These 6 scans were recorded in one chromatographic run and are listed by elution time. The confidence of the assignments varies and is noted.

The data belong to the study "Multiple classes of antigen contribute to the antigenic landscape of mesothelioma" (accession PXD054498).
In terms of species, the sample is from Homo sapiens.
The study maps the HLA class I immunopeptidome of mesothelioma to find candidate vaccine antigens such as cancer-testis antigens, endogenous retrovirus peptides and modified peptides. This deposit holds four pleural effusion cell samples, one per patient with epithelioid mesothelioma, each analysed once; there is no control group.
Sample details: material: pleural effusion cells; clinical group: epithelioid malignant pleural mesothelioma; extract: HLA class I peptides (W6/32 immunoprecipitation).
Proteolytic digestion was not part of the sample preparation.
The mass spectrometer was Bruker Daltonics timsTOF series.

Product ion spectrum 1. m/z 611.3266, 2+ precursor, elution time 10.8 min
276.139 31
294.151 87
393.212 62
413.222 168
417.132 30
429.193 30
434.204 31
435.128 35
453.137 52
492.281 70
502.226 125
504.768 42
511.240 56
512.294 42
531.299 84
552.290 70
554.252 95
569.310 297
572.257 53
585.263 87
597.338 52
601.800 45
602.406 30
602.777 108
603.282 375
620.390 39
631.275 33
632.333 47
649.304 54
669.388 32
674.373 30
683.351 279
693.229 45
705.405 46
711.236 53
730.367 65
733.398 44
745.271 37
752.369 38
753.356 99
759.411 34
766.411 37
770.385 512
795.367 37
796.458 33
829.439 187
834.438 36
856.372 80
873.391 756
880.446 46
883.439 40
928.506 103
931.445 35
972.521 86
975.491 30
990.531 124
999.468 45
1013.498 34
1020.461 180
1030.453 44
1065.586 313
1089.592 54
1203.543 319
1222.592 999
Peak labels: 730.367 y7; 829.439 y8; 928.506 y9; 1065.586 y10; 294.151 b3; 393.212 b4; 492.281 b5; 620.390 b6; 990.531 b10; 1089.592 b11; 585.263 y6-NH3; 276.139 b3-H2O; 972.521 b10-H2O
Suggested sequence: GVHVVKPGDTVN (confidence 95%)
Molecular formula: C53H88N16O17
Calculated monoisotopic mass: 1220.6513 Da
Precursor error: -10.4 ppm
Order not shown by the fragments: G1-V2, P7-T10
Further peaks fit a co-eluting peptide: DSFCSNGVTHR, charge 2, m/z 611.76; its peaks: 413.222 y3; 453.137 b4; 512.294 y4; 569.310 y5; 683.351 y6; 711.236 b7; 770.385 y7; 873.391 y8; 1020.461 y9

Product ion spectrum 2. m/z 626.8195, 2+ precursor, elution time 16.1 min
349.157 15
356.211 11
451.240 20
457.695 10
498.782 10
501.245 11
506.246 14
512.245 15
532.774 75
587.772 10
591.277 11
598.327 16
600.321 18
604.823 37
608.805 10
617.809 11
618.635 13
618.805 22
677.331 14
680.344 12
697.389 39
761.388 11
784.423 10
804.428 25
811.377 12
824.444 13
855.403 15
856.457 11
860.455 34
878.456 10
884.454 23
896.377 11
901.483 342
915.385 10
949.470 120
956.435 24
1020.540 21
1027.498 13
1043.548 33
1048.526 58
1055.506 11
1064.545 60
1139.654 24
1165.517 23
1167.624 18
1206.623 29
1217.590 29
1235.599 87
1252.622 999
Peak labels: 804.428 y6; 901.483 y7; 451.240 y7++; 1064.545 y8; 532.774 y8++; 949.470 b8; 1048.526 b9; 884.454 y7-NH3; 1020.540 a9; 617.809 parent-H2O++; 1252.622 parent; 598.327 PKRTD internal; 697.389 PKRTDV internal
Suggested sequence: STYPKRTDVW (confidence 95%)
Molecular formula: C57H85N15O17
Calculated monoisotopic mass: 1251.6248 Da
Precursor error: -0.3 ppm
Order not shown by the fragments: S1-T2, K5-D8

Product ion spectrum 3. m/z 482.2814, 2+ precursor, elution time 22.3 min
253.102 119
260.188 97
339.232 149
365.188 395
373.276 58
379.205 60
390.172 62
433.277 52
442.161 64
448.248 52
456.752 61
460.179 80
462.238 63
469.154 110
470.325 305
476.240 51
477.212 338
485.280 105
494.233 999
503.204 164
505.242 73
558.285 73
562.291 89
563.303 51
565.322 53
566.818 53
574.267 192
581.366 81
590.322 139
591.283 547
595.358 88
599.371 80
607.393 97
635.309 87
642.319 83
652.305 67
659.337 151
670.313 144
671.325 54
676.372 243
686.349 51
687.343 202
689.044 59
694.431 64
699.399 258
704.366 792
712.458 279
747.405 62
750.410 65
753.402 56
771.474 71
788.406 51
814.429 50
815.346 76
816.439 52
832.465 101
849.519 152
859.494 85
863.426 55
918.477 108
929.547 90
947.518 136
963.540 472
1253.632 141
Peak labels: 260.188 y2; 373.276 y3; 470.325 y4; 599.371 y5; 712.458 y6; 849.519 y7; 365.188 b3; 494.233 b4; 591.283 b5; 704.366 b6; 832.465 b7; 581.366 y5-H2O; 694.431 y6-H2O; 477.212 b4-NH3; 574.267 b5-NH3; 686.349 b6-H2O; 687.343 b6-NH3; 814.429 b7-H2O; 676.372 a6; 963.540 parent; 339.232 PLK internal
Suggested sequence: NHIEPLKI (confidence 99%)
Molecular formula: C44H74N12O12
Calculated monoisotopic mass: 962.5549 Da
Precursor error: -6.9 ppm
Order not shown by the fragments: none

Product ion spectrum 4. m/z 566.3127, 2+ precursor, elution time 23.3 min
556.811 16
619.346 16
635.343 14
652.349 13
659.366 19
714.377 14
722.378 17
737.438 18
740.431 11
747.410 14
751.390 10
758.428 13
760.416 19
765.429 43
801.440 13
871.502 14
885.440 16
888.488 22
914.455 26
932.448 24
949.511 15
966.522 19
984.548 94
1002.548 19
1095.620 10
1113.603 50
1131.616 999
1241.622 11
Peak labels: 619.346 y5; 1002.548 y8; 966.522 b8; 758.428 y6-NH3; 871.502 y7-NH3; 984.548 y8-H2O; 652.349 b5-NH3; 765.429 b6-NH3; 949.511 b8-NH3; 1131.616 parent
Suggested sequence: ENIRRLPSF (confidence 90%)
Molecular formula: C50H82N16O14
Calculated monoisotopic mass: 1130.6196 Da
Precursor error: -7.8 ppm
Order not shown by the fragments: N2-R4, R5-S8

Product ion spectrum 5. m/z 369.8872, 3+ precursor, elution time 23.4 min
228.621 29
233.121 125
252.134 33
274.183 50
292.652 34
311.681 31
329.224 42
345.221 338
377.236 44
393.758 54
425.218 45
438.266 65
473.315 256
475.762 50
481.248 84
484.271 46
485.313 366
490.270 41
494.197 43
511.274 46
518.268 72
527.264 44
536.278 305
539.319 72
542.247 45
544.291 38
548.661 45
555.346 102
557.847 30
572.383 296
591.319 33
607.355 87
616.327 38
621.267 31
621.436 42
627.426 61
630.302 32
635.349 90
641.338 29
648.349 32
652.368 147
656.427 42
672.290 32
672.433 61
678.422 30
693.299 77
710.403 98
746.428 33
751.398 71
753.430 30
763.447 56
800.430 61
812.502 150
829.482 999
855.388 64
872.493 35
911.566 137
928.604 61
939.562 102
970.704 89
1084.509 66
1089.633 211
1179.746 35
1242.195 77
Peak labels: no assignments
Suggested sequence: no peptide assigned

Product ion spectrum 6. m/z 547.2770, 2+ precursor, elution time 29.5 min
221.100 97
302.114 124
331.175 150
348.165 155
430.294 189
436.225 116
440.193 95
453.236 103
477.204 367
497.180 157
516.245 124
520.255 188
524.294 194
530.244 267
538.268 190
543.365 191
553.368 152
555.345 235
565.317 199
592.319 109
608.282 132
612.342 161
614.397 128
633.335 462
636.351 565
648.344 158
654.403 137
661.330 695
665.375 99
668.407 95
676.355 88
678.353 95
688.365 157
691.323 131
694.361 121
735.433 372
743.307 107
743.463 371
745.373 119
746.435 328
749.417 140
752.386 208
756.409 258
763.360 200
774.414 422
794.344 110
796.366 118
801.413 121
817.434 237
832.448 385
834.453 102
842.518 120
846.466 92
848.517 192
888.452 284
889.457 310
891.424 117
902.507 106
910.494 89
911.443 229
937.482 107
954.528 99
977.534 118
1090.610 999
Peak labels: 520.255 y4; 633.335 y5; 746.435 y6; 348.165 b3; 661.330 b6; 774.414 b7; 889.457 b8; 302.114 y2-H2O; 756.409 b7-H2O; 538.268 parent-H2O++
Suggested sequence: FAELISLDW (confidence 75%) / AFEILSREE (confidence 5%) / other (confidence 20%)